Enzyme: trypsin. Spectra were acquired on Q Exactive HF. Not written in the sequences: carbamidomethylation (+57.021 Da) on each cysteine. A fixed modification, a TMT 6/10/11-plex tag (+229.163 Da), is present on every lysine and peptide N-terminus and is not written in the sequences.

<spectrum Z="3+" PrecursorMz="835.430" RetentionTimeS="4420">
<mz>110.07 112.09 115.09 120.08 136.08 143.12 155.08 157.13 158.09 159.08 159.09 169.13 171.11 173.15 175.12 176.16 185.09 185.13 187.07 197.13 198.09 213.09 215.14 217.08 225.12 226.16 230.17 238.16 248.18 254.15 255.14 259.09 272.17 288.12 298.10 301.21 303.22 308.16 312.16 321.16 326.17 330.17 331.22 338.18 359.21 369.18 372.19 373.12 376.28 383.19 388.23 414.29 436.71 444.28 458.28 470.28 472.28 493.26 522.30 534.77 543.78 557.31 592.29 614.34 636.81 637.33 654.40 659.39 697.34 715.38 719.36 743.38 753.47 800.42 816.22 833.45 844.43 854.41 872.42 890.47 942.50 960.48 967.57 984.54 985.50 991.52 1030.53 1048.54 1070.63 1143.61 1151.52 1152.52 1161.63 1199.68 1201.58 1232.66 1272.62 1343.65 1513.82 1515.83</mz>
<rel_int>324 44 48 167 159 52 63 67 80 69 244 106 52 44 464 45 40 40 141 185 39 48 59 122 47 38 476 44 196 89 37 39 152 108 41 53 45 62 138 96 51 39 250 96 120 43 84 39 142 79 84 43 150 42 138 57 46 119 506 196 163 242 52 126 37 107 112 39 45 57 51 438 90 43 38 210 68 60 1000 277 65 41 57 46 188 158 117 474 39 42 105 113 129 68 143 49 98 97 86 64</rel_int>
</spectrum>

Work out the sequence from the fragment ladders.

The neutral mass calculated from the precursor m/z 835.430 and charge 3+ is 2503.268 Da.

Start at 19.018 (water plus a proton) and follow the y series from the C-terminus:
y1 175.12: +156.10 = R
y2 338.18: +163.06 = Y
y4 522.30: +184.12 = possibly A + L/I
y5 637.33: +115.03 = D
y7 833.45: +196.12 = possibly P + V
y8 890.47: +57.02 = G
y9 991.52: +101.05 = T
y10 1048.54: +57.02 = G
y11 1161.63: +113.09 = L/I
y12 1232.66: +71.03 = A
From the last y ion to the whole peptide (MH+): 1271.62 = a stretch of undetermined residues

The b ladder begins at 1.007 (a proton) and is read from the N-terminus:
b1 331.22: +330.21 = T with the terminal +229.16
b3 557.31: +226.09 = possibly E + P
b4 614.34: +57.03 = G
b5 743.38: +129.04 = E
b6 872.42: +129.04 = E
b7 985.50: +113.08 = L/I
b9 1201.58: +216.08 = possibly D + T, or E + S
b10 1272.62: +71.04 = A
b11 1343.65: +71.03 = A

These singly charged ions give only part of the sequence: T[226.09 Da]GEEL[216.08 Da]AALGTG[196.12 Da]D[184.12 Da]YR. Each L may be isoleucine.

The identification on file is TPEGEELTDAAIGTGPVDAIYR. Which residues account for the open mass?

- PE: calculated 226.095, observed 226.09
- TD: calculated 216.075, observed 216.08
- PV: calculated 196.121, observed 196.12
- AI: calculated 184.121, observed 184.12
Calculated mass 2503.265 Da; observed 2503.268 Da.

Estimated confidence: very high, 99%
Fragment assignments: y1+ at 175.12, y2+ at 338.18, y4+ at 522.30, y5+ at 637.33, y7+ at 833.45, y8+ at 890.47, y9+ at 991.52, y10+ at 1048.54, y11+ at 1161.63, y12+ at 1232.66, b1+ at 331.22, b3+ at 557.31, b4+ at 614.34, b5+ at 743.38, b6+ at 872.42, b7+ at 985.50, b9+ at 1201.58, b10+ at 1272.62, b11+ at 1343.65, y1-NH3+ at 158.09, y2-NH3+ at 321.16, y10-H2O+ at 1030.53, y11-H2O+ at 1143.61, b6-H2O+ at 854.41, a1+ at 303.22, a5+ at 715.38, a6+ at 844.43, internal IG-CO at 143.12, internal GP at 155.08, internal AI-CO at 157.13, internal GT at 159.08, internal PV-CO at 169.13, internal IG at 171.11, internal AI at 185.13, internal EG at 187.07, internal PV at 197.13, internal LT at 215.14, internal TD at 217.08, internal GPV at 254.15, internal EE at 259.09, internal TDA at 288.12, internal PVD at 312.16, internal LTD at 330.17, internal GPVD at 369.18, internal PVDA at 383.19, imm. R-NH3 at 112.09, imm. Y at 136.08, tag ion at 230.17